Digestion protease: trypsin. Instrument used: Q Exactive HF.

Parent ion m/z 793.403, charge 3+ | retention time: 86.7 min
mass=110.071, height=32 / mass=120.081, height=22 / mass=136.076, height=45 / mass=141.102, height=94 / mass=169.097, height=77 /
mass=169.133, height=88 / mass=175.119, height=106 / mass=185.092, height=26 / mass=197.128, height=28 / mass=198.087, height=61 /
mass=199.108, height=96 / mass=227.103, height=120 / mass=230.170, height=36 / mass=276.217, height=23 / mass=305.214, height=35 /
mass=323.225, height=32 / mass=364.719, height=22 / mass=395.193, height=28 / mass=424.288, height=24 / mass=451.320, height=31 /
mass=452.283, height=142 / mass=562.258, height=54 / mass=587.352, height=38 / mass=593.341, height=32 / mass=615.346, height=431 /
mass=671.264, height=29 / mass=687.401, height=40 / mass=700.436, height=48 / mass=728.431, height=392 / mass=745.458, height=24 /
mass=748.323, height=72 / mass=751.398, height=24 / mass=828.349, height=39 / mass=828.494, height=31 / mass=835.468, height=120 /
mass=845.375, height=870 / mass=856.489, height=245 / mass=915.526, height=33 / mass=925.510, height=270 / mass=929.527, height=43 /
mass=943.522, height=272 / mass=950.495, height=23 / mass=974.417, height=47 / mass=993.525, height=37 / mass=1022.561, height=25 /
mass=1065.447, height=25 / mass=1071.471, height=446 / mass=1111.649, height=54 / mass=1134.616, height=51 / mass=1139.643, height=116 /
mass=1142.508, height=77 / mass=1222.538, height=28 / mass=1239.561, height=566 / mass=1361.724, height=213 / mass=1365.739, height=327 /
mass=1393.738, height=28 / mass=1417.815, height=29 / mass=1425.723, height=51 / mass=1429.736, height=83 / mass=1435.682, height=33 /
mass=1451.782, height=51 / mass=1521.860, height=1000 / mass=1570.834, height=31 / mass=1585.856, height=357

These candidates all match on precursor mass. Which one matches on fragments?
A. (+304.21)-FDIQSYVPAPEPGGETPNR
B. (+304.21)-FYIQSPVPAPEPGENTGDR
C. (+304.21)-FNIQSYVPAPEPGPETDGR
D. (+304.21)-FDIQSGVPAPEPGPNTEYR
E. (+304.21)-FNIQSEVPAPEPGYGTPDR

B

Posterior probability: 99%
Peak assignments: immonium F (120.081); immonium Y (136.076); internal PA-CO (141.102); internal PA (169.097); internal PV-CO (169.133); y1 (175.119); internal SP (185.092); internal PV (197.128); internal PE-CO (199.108); internal PE (227.103); cleaved tag (305.214); internal PAPE (395.193); a1 (424.288); b1 (452.283); y5 (562.258); a2 (587.352); b2 (615.346); a3 (700.436); b3 (728.431); y7 (748.323); y8-NH3 (828.349); a4 (828.494); y8 (845.375); b4 (856.489); a5 (915.526); b5-H2O (925.510); b5 (943.522); y9 (974.417); b6-H2O (1022.561); y10 (1071.471); a7 (1111.649); b7 (1139.643); y11 (1142.508); y12-NH3 (1222.538); y12 (1239.561); y14 (1435.682)